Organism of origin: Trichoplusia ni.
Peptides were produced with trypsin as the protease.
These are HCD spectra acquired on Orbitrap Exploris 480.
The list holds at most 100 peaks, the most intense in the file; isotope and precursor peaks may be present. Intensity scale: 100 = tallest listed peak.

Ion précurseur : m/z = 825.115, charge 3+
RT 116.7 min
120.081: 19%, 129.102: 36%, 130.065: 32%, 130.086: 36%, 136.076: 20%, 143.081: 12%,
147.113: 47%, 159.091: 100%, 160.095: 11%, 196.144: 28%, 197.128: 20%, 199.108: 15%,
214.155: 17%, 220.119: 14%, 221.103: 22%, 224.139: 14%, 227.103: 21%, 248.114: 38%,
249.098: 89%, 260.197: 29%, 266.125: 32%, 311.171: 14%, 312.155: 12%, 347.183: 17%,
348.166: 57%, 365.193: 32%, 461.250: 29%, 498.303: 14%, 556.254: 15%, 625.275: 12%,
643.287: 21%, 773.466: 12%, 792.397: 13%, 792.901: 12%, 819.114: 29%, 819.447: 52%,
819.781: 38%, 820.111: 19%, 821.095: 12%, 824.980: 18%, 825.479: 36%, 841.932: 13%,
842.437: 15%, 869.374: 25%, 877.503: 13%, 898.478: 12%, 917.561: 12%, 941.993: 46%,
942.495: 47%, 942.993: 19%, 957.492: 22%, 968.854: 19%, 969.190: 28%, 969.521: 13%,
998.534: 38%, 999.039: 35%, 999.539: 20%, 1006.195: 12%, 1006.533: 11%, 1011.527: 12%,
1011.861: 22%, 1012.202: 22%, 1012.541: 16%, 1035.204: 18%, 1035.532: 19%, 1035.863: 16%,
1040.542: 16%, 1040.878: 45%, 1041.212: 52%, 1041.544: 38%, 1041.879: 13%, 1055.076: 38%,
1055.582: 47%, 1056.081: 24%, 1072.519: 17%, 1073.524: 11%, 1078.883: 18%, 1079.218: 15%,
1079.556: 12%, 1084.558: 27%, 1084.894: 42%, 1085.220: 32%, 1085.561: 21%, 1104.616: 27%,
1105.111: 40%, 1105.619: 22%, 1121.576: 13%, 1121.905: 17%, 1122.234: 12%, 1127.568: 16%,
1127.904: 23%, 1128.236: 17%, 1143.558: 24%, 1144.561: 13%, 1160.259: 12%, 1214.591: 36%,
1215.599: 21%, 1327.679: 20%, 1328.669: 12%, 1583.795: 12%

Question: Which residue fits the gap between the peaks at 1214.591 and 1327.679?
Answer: The difference is 113.088, which corresponds to leucine or isoleucine (L/I), residue mass 113.084.

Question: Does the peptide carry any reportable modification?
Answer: No.

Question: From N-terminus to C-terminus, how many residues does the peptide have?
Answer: Peptide length = 22 residues.

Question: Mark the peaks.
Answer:
249.098,b2-NH3
348.166,b3-NH3
819.447,precursor-NH3+++
147.113,y1
942.495,y17++ isotope
1055.582,y19++ isotope
941.993,y17++
1105.111,y20++ isotope
998.534,y18++
248.114,b2-H2O
1055.076,y19++
819.781,precursor-NH3+++ isotope
1214.591,y11
130.086,y1-NH3
129.102,y1-H2O
999.039,y18++ isotope
365.193,b3
266.125,b2
461.250,b4-NH3
260.197,y2
819.114,precursor-H2O+++
1104.616,y20++
1056.081,y19++ 2nd isotope
1143.558,y10
1105.619,y20++ 2nd isotope
957.492,y8
1215.599,y11 isotope
1327.679,y12
999.539,y18++ 2nd isotope
820.111,precursor-NH3+++ 2nd isotope
942.993,y17++ 2nd isotope
1072.519,y9
347.183,b3-H2O
842.437,y15++ isotope
498.303,y4
841.932,y15++
792.397,y14++
1144.561,y10 isotope
143.081,int AA
773.466,b7-H2O
792.901,y14++ isotope
898.478,y16++
1583.795,y14
1073.524,y9 isotope

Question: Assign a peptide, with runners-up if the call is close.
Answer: QHVLLSLVQQLAADMGRDTHLK (prob. 99%)

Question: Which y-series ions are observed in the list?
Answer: y1, y2, y4, y8, y9, y10, y11, y12, y14, y15, y16, y17, y18, y19 and y20.